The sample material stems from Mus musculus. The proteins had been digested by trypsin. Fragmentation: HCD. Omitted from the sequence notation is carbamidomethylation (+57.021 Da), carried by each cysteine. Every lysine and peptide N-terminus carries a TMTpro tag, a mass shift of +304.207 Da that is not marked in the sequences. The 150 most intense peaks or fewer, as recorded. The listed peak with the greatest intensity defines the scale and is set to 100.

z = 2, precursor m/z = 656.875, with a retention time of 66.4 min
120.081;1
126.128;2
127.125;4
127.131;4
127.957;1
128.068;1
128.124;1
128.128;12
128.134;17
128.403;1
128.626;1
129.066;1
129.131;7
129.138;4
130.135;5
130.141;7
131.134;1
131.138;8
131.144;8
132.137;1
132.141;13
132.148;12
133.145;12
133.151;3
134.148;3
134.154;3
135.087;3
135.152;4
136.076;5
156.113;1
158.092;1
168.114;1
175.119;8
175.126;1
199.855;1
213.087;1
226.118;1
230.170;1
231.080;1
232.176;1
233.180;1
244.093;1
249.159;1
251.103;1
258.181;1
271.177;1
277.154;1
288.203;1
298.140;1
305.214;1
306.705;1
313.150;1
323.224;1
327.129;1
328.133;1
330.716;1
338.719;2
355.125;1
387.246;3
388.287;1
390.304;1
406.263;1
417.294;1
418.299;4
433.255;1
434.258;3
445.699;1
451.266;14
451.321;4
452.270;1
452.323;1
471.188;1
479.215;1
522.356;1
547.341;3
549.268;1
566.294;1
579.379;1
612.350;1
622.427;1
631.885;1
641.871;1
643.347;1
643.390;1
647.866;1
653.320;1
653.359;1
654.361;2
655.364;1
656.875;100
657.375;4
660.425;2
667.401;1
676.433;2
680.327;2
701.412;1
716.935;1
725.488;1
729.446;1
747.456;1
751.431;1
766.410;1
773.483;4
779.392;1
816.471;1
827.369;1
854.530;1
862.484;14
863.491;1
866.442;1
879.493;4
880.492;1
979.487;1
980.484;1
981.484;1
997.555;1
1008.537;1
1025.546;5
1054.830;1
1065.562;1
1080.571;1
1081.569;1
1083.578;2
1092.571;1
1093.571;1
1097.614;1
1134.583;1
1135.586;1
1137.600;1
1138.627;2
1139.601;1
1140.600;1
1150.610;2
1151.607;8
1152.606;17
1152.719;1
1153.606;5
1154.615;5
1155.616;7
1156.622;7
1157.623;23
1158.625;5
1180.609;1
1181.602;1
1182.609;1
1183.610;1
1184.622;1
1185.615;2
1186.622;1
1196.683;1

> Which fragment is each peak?
126.13 -> reporter ion | 127.13 -> reporter ion | 127.13 -> reporter ion | 128.12 -> reporter ion | 128.13 -> reporter ion | 128.13 -> reporter ion | 129.13 -> reporter ion | 129.14 -> reporter ion | 130.14 -> reporter ion | 130.14 -> reporter ion | 131.13 -> reporter ion | 131.14 -> reporter ion | 131.14 -> reporter ion | 132.14 -> reporter ion | 132.14 -> reporter ion | 132.15 -> reporter ion | 133.15 -> reporter ion | 133.15 -> reporter ion | 134.15 -> reporter ion | 134.15 -> reporter ion | 135.15 -> reporter ion | 136.08 -> imm Y | 158.09 -> y1-NH3 | 175.12 -> y1 | 271.18 -> y2-NH3 | 288.20 -> y2 | 305.21 -> whole tag | 406.26 -> a1 | 433.26 -> y3-H2O | 434.26 -> b1 | 451.27 -> y3 | 452.27 -> y3 isotope | 479.22 -> int. LSDY | 547.34 -> b2 | 549.27 -> y4-NH3 | 566.29 -> y4 | 647.87 -> precursor-H2O^2 | 653.32 -> y5 | 656.88 -> precursor^2 | 657.38 -> precursor^2 isotope | 660.43 -> b3 | 729.45 -> b4-H2O | 747.46 -> b4 | 766.41 -> y6 | 862.48 -> b5 | 863.49 -> b5 isotope | 879.49 -> y7 | 880.49 -> y7 isotope | 997.56 -> a6 | 1025.55 -> b6 | 1138.63 -> b7

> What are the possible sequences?
ELLSDYIR 99%

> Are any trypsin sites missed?
No.

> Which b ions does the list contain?
b1, b2, b3, b4, b5, b6 and b7.